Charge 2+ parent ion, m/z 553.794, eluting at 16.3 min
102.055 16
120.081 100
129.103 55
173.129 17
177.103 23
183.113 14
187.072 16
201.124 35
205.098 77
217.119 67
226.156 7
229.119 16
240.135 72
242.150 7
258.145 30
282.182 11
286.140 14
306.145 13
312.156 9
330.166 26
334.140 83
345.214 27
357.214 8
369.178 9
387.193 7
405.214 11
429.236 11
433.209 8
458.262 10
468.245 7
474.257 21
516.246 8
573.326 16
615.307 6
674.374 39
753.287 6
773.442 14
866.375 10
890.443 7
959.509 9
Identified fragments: 102.055 -> y1-H2O+, 120.081 -> immonium F, 173.129 -> internal VT-CO, 177.103 -> a2+, 183.113 -> internal VT-H2O, 187.072 -> internal GE, 201.124 -> internal VT, 205.098 -> b2+, 217.119 -> y2+, 226.156 -> internal KP, 229.119 -> internal EV, 240.135 -> internal EK-H2O, 258.145 -> internal EK, 286.140 -> internal GEV, 306.145 -> a3+, 312.156 -> internal EVT-H2O, 330.166 -> internal EVT, 334.140 -> b3+, 345.214 -> y3+, 357.214 -> internal VEK, 405.214 -> a4+, 429.236 -> internal EVTV, 433.209 -> b4+, 458.262 -> internal TVEK, 474.257 -> y4+, 516.246 -> b5-H2O+, 573.326 -> y5+, 674.374 -> y6+, 773.442 -> y7+, 959.509 -> y9+
ID: FGEVTVEKPT (99%)
Mods: none | Cleavage: one end was not made by the enzyme | Stretches of unproven order: P9-T10

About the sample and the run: Species: Arabidopsis thaliana. Recorded for this sample: strain: T87 cell line; material: cultured cells; genotype: stably expressing 3xFLAG-10xHis-NRPE1 and GFP; extract: anti-FLAG affinity purified Pol V complex; medium: JPL3 medium. Digestion: trypsin. The measurements used Q Exactive as the mass spectrometer and HCD for fragmentation.